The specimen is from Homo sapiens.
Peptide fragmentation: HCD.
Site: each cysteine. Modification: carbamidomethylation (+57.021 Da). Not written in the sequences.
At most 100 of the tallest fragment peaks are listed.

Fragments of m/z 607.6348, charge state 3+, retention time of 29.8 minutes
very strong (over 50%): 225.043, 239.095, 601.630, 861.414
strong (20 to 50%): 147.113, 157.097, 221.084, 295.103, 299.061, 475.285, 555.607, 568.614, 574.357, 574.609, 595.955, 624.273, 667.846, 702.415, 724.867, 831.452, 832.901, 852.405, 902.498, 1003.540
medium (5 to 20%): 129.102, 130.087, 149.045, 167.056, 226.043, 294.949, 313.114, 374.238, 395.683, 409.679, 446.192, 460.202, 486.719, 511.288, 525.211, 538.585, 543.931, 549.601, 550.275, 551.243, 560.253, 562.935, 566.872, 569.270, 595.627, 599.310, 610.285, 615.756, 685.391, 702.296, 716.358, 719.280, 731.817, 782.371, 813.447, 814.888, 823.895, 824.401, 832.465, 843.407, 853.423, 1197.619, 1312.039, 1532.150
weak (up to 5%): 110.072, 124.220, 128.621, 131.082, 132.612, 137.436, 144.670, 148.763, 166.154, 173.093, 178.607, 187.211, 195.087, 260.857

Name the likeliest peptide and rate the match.
VGTN[Deamidated]NHGHTAEQVTGGIK
Reliability: good, 95%
Close rivals: VGTNN[Deamidated]HGHTAEQVTGGIK - speculative, 5%
The fragments leave the site open.

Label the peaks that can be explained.
110.07 Imm-H, 129.10 a2+, 130.09 y1-NH3+, 147.11 y1+, 157.10 b2+, 173.09 internal TA, 195.09 internal HG, 374.24 y4+, 409.68 b8++, 446.19 internal NHGH, 460.20 b9++, 475.29 y5+, 486.72 b10-H2O++, 551.24 b11-H2O++, 555.61 y16+++, 560.25 b11++, 574.36 y6+, 574.61 y17+++, 599.31 y12++, 601.63 precursor-H2O+++, 615.76 b12-NH3++, 624.27 b6+, 667.85 y13++, 685.39 y7-NH3+, 702.42 y7+, 716.36 y14-NH3++, 724.87 y14++, 782.37 y15++, 813.45 y8-H2O+, 823.90 y16-H2O++, 824.40 y16-NH3++, 831.45 y8+, 832.90 y16++, 852.41 y17-H2O++, 861.41 y17++, 902.50 y9+, 1003.54 y10+, 1197.62 y12+